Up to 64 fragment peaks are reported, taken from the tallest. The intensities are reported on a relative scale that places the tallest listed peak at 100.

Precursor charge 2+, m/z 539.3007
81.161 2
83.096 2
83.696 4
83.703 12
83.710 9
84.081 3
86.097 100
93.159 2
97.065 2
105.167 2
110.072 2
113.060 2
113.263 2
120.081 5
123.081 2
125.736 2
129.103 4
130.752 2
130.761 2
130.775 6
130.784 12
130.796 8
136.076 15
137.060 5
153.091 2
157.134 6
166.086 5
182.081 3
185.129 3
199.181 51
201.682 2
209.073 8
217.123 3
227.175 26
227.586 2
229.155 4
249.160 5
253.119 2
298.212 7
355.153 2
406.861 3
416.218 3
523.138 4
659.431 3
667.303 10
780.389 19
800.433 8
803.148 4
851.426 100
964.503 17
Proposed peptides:
#1 ILAIERESF - almost certain, 99%
Modifications: none
Chemical formula: C49H80N12O15
Mass error: +0.2 ppm
Matched intensity: 69%
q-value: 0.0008
Protein: Serine/threonine-protein kinase WNK1 (WNK1, Q9H4A3)
Protein positions: 1169-1177
Protein's organism: Homo sapiens
Neutral mass: 1076.587 Da
Residues whose order the peaks leave open: E5-E7
Fragment ions: 166.086 [y1], 253.119 [y2], 667.303 [y5], 780.389 [y6], 851.426 [y7], 964.503 [y8], 227.175 [b2], 298.212 [b3], 199.181 [a2], 157.134 [int(LA-CO)], 185.129 [int(LA)], 86.097 [imm. L/I], 120.081 [imm. F]

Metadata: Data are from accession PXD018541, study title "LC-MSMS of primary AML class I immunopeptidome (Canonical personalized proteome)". Species: Homo sapiens. Recorded for this sample: material: leukemic blasts; clinical group: acute myeloid leukemia; extract: MHC class I peptides. No digest: the peptides were measured without adding a protease. Instrument for these spectra: Q Exactive HF.